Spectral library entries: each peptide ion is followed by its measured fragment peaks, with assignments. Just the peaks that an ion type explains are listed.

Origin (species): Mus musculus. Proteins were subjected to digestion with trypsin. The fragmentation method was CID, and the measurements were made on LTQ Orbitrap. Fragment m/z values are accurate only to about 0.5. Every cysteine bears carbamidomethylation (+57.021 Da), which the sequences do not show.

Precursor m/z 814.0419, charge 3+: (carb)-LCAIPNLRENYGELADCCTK
<peaks>
m/z=970.62, I=100 "y16 2+"
m/z=1062.70, I=14 "y18 2+"
m/z=879.14, I=10 "b15 2+"
m/z=961.71, I=9 "y16-H2O 2+ or y16-NH3 2+"
m/z=799.80, I=9 "y13-NH3 2+ or y13-H2O 2+"
m/z=683.14, I=8 "y5"
m/z=1026.85, I=7 "y17 2+"
m/z=500.98, I=6 "b4"
m/z=843.97, I=6 "b14 2+"
m/z=387.99, I=5 "b3"
m/z=1138.44, I=3 "b19-H2O 2+"
m/z=936.85, I=3 "b16 2+"
m/z=684.12, I=3 "y5 M+1"
m/z=787.22, I=3 "b13 2+"
m/z=867.41, I=2 "y7"
m/z=1017.07, I=2 "b17 2+"
</peaks>
Chance of being right: 85%